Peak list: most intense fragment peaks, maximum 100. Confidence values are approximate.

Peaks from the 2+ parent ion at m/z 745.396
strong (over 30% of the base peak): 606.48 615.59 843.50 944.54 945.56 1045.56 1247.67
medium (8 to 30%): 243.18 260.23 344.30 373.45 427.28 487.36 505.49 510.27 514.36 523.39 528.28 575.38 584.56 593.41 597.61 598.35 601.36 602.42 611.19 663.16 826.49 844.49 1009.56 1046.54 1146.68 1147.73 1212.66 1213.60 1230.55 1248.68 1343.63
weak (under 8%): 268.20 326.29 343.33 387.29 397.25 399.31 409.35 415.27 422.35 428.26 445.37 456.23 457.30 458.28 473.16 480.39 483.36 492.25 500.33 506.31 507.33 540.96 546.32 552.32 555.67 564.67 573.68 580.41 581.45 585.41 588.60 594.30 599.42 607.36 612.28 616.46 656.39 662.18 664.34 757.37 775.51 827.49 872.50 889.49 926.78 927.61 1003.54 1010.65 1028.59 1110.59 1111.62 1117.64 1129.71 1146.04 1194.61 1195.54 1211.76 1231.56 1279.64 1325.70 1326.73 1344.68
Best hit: IETTTTQNNNILK
Posterior probability: 99%
Could also be: none
Formula: C62H108N18O24
Theoretical neutral mass: 1488.7784 Da
Taxon: Bdellovibrio bacteriovorus
Measured neutral mass: 1488.777 Da
Order not shown by the fragments: I1-E2
Fragment annotation: 944.54: y8 | 843.50: y7 | 1045.56: y9 | 1247.67: y11 | 945.56: y8 iso1 | 1146.68: y10 | 601.36: y5 | 844.49: y7 iso1 | 1046.54: y9 iso1 | 1248.68: y11 iso1 | 1230.55: b11 | 523.39: y9^2 | 826.49: y7-NH3 | 427.28: b4-H2O | 1343.63: b12 | 514.36: y9-H2O^2 | 487.36: y4 | 528.28: b5-H2O | 1147.73: y10 iso1 | 243.18: b2 | 373.45: y3 | 260.23: y2 | 1212.66: b11-H2O | 344.30: b3 | 602.42: y5 iso1 | 1231.56: b11 iso1 | 1344.68: b12 iso1 | 1326.73: b12-NH3 | 326.29: b3-H2O | 889.49: b8 | 546.32: b5 | 1028.59: y9-NH3 | 1117.64: b10 | 775.51: b7 | 428.26: b4-H2O iso1 | 757.37: b7-H2O | 1003.54: b9 | 1325.70: b12-H2O | 445.37: b4 | 872.50: b8-NH3 | 827.49: y7-NH3 iso1

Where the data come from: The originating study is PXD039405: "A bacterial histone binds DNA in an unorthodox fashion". Conditions of this sample: organism: Bdellovibrio bacteriovorus; material: cells; extract: sucrose gradient top fraction (soluble cytosolic proteins); method: LTQ Orbitrap Velos, CID, 120 min stepped gradient. Proteolytic enzyme: trypsin. Fragmentation technique: CID. Fragment tolerance: 0.5 m/z.